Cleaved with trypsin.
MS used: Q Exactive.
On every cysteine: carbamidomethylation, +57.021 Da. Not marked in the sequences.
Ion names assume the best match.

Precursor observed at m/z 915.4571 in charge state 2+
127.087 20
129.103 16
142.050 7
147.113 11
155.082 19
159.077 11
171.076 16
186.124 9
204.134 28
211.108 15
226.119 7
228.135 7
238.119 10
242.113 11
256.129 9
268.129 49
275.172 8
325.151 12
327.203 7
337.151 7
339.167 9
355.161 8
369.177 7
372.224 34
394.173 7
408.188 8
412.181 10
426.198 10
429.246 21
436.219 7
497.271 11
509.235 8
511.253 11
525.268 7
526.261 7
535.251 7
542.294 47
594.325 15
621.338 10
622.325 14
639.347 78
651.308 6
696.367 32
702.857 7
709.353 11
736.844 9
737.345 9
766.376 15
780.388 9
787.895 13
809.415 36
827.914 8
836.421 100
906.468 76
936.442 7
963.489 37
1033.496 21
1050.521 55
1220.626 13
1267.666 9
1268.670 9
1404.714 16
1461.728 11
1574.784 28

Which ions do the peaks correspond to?
147.113: y1 +K; 204.134: y2 +G; 275.172: y3 +A; 372.224: y4 +P; 429.246: y5 +G; 542.294: y6 +P(+15.99); 639.347: y7 +P; 696.367: y8 +G; 809.415: y9 +P(+15.99); 906.468: y10 +P; 963.489: y11 +G; 1050.521: y12 +S; 1220.626: y14 +GI; 1404.714: y16 +PS; 702.857: y16²⁺; 1461.728: y17 +G; 1574.784: y18 +P(+15.99); 787.895: y18²⁺; 836.421: y19²⁺ +P; 159.077: b2 +TG; 256.129: b3 +P; 369.177: b4 +P(+15.99); 426.198: b5 +G; 780.388: b9; 129.103: y1-H2O; 186.124: y2-H2O; 525.268: y6-NH3; 622.325: y7-NH3; 1033.496: y12-NH3; 827.914: y19-NH3²⁺; 238.119: b3-H2O; 408.188: b5-H2O; 228.135: a3; 127.087: internal GP-CO; 155.082: internal GP; 171.076: internal P(+15.99)G; 211.108: internal PP(+15.99); 226.119: internal GPA; 242.113: internal GPS; 268.129: internal GPP(+15.99); 325.151: internal GPP(+15.99)G; 339.167: internal P(+15.99)GPA; 355.161: internal P(+15.99)GPS; 412.181: internal P(+15.99)GPSG; 436.219: internal PP(+15.99)GPA; 509.235: internal PP(+15.99)GPSG; 535.251: internal PP(+15.99)GPP(+15.99)G

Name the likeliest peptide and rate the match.
1. TGPP(+15.99)GPSGISGPP(+15.99)GPP(+15.99)GPAGK: 90%

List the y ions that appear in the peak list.
y1, y2, y3, y4, y5, y6, y7, y8, y9, y10, y11, y12, y14, y16, y17, y18 and y19.

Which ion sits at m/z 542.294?
The annotation at m/z 542.294 is y6, which stands for the last 6 residues (PGPAGK), charge 1+.

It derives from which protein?
Collagen alpha-2(I) chain (COL1A2, P08123), residues 795 to 815.

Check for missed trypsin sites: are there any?
No missed cleavages.